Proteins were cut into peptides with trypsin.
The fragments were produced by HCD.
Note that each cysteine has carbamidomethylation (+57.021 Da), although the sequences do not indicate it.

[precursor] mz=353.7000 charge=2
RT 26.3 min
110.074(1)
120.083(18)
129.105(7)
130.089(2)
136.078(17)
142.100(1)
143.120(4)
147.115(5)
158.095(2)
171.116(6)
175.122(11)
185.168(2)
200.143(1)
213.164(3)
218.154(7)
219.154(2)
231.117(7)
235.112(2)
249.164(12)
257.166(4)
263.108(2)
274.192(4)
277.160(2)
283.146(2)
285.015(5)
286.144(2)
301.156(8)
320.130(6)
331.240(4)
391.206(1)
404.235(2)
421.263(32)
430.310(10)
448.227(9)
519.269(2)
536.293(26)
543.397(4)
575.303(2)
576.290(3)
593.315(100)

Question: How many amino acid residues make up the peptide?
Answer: The peptide has 6 residues.

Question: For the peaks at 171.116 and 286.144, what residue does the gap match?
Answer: The distance between the peaks is 115.028, which fits the residue mass of aspartate (D), 115.027.

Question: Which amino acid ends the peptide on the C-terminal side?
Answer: R = arginine.

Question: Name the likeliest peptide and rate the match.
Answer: LGDFVR (confidence 99%)

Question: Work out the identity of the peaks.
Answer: 120.083 immonium F, 143.120 a2, 158.095 y1-NH3, 171.116 b2, 175.122 y1, 235.112 DF-CO internal, 257.166 y2-NH3, 263.108 DF internal, 274.192 y2, 286.144 b3, 320.130 GDF internal, 404.235 y3-NH3, 421.263 y3, 519.269 y4-NH3, 536.293 y4, 575.303 y5-H2O, 576.290 y5-NH3, 593.315 y5

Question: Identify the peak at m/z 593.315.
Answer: m/z: 593.315 | Ion: y5 | Description: the last 5 residues (GDFVR), charge 1+